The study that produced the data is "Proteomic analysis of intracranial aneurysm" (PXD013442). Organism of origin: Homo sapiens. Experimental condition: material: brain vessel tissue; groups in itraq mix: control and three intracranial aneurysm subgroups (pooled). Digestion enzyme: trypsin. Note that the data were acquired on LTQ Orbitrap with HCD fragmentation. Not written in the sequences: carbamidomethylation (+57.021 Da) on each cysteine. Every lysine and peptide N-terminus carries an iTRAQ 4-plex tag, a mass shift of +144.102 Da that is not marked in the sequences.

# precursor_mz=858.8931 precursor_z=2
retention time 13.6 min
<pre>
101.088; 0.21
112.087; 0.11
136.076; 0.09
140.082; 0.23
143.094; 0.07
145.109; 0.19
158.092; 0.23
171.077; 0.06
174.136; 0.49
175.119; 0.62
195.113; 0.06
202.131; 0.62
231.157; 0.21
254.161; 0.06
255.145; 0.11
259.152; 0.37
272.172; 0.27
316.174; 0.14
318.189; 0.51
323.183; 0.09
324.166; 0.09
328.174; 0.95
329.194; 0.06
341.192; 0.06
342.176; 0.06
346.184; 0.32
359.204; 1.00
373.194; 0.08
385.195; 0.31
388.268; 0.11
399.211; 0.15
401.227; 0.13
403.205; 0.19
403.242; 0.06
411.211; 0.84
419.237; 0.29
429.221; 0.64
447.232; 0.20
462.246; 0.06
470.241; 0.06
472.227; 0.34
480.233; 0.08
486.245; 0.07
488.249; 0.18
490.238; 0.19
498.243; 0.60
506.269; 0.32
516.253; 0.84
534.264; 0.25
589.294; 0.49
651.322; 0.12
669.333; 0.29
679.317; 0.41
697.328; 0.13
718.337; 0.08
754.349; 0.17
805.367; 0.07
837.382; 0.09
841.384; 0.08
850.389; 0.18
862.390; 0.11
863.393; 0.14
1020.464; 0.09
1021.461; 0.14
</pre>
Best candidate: GGSTSYGTGSETESPR (prob. 99%)
PTMs: only the fixed ones
Elemental formula: C66[13C]3H109N20[15N]O30
Calculated monoisotopic mass: 1715.7720 Da
Protein match: Fibrinogen alpha chain (FGA, P02671)
Protein's organism: Homo sapiens
Residues whose order the peaks leave open: none
Peak identities: 112.087 [Imm-R-NH3] | 136.076 [Imm-Y] | 145.109 [whole tag] | 158.092 [y1-NH3+] | 174.136 [a1+] | 175.119 [y1+] | 202.131 [b1+] | 231.157 [a2+] | 254.161 [y2-H2O+] | 255.145 [y2-NH3+] | 259.152 [b2+] | 272.172 [y2+] | 318.189 [a3+] | 328.174 [b3-H2O+] | 341.192 [y3-H2O+] | 342.176 [y3-NH3+] | 346.184 [b3+] | 359.204 [y3+] | 419.237 [a4+] | 429.221 [b4-H2O+] | 447.232 [b4+] | 470.241 [y4-H2O+] | 488.249 [y4+] | 506.269 [a5+] | 516.253 [b5-H2O+] | 534.264 [b5+] | 589.294 [y5+] | 669.333 [a6+] | 679.317 [b6-H2O+] | 697.328 [b6+] | 718.337 [y6+] | 754.349 [b7+] | 805.367 [y7+] | 837.382 [b8-H2O+] | 862.390 [y8+] | 1020.464 [y10+]